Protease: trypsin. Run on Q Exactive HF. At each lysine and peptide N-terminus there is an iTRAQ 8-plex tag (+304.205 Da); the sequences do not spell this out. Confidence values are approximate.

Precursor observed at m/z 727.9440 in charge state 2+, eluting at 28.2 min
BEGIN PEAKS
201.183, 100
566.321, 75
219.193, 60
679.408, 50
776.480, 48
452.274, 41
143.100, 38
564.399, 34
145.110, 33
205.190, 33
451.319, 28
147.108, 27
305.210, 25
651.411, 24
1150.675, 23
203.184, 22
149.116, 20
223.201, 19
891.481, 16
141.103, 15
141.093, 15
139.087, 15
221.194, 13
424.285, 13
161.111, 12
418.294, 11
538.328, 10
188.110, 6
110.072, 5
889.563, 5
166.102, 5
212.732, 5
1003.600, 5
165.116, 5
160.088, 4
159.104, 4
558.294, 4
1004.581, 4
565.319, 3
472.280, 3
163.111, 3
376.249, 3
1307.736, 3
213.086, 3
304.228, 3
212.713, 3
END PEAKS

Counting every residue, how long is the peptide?
Residues: 7.

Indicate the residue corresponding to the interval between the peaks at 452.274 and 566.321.
The observed gap, 114.047, agrees with the residue mass of asparagine (N), 114.043.

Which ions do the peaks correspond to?
y(1) (451.319) | y(2) (564.399) | y(4) (776.480) | y(5) (889.563) | y(6) (1003.600) | b(1) (452.274) | b(2) (566.321) | b(3) (679.408) | b(5) (891.481) | b(6) (1004.581) | a(1) (424.285) | a(2) (538.328) | a(3) (651.411) | intact tag (305.210)

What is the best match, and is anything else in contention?
FNIPDLK (very high, 99%)

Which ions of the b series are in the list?
b1, b2, b3, b5 and b6.

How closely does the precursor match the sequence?
Against the calculated m/z of 727.9450, the error is -1.4 ppm.

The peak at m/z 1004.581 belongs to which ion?
The peak at m/z 1004.581 is assigned to b(6), which represents the first 6 residues (FNIPDL), charge 1+.

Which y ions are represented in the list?
y1, y2, y4, y5 and y6.